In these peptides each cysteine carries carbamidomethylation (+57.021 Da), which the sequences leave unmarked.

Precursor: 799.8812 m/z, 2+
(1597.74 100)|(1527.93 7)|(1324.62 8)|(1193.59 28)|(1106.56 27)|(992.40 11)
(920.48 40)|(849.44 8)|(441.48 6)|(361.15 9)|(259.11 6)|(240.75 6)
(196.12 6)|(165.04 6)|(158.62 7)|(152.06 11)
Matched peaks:
y_8	920.48
y_10	1193.59
y_9	1106.56
y_7	849.44
b_3	259.11
Peptide matches:
- SGNFSWASEQTTRK: 90%
Modifications: none
Formula: C68H103N21O24
Theoretical neutral mass: 1597.7485 Da
Precursor mass error: -0.4 ppm
Intensity explained: 38%
Bonds covered: 5 of 13
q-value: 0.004
From protein: Small ribosomal subunit protein eS8 (rps-8, P48156)
Location: 62-75
Taxon: Caenorhabditis elegans
Precursor neutral mass: 1597.748 Da
Order taken from the database: S1-N3, S8-K14

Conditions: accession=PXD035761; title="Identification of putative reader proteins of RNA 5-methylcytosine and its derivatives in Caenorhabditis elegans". Source organism: Caenorhabditis elegans. Proteolysis was carried out with trypsin. The instrument in this experiment was Q Exactive. The peak lists were processed by MaxQuant, which moves fragments of known charge to their 1+ m/z.